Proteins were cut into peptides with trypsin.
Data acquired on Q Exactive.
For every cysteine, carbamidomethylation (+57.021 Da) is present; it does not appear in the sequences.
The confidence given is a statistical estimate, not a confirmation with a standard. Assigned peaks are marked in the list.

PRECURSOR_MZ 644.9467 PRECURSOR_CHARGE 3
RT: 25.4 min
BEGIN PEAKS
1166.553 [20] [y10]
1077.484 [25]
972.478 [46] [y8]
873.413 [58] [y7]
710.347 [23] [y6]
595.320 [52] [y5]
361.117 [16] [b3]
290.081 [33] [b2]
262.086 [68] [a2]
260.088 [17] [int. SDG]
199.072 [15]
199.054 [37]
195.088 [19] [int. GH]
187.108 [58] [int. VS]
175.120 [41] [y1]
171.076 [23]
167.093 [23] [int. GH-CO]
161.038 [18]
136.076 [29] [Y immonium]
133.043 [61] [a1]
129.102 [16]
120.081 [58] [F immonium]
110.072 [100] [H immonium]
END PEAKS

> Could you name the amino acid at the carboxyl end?
Arginine, i.e. R.

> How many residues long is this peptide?
A total of 17 residues.

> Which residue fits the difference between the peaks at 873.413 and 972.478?
The observed gap, 99.065, agrees with the residue mass of valine (V), 99.068.

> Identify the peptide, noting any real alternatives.
CEASDGFGHVYDFVSSR (99%)